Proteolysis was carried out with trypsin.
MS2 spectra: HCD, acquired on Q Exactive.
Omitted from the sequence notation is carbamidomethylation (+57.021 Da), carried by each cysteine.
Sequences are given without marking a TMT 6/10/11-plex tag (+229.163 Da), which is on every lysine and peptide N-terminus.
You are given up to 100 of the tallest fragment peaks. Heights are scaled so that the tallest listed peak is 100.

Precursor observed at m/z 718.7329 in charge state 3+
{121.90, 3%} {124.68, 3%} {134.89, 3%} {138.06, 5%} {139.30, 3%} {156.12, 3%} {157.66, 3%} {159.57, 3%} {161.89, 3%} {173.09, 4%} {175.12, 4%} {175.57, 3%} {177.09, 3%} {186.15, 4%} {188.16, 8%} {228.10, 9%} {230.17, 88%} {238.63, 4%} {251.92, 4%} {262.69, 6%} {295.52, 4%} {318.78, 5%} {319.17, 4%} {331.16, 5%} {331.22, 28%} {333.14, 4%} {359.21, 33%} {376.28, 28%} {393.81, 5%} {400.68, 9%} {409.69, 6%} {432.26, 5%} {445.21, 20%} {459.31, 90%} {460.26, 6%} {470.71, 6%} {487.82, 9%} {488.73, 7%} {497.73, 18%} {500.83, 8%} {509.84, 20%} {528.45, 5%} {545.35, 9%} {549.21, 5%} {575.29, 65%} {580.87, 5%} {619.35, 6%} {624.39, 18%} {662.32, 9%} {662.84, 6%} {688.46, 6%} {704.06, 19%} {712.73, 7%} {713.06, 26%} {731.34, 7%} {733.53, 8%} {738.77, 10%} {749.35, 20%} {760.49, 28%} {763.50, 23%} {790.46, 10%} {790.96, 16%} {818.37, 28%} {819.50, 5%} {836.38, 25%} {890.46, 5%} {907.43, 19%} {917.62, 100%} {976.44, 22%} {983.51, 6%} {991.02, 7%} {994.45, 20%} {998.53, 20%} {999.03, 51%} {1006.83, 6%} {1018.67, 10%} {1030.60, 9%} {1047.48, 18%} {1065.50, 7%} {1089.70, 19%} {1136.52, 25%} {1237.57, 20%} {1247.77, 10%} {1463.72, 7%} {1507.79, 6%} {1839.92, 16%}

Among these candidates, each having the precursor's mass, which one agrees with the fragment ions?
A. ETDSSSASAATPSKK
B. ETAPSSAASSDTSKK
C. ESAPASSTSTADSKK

The answer is A, ETDSSSASAATPSKK. Ion types: b and y; matched: 23 for A, 4 for B and 3 for C.

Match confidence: firm
Labelled peaks: 917.62 -> y4, 459.31 -> y4^2, 230.17 -> whole tag, 575.29 -> b3, 359.21 -> b1, 331.22 -> a1, 818.37 -> b6-H2O, 376.28 -> y1, 713.06 -> parent-NH3^3, 836.38 -> b6, 1136.52 -> b10, 976.44 -> b8-H2O, 509.84 -> y5^2, 749.35 -> b5, 994.45 -> b8, 1237.57 -> b11, 1089.70 -> y6, 907.43 -> b7, 1047.48 -> b9-H2O, 624.39 -> y8^2, 790.96 -> y12^2 13C, 1018.67 -> y5, 1247.77 -> y8, 790.46 -> y12^2, 545.35 -> y6^2, 662.32 -> b4, 500.83 -> y5-H2O^2, 733.53 -> y2, 712.73 -> parent-H2O^3, 731.34 -> b5-H2O, 1065.50 -> b9, 460.26 -> b2, 580.87 -> y7^2, 432.26 -> a2, 331.16 -> int(SAAT), 333.14 -> int(SSSA), 173.09 -> int(AT)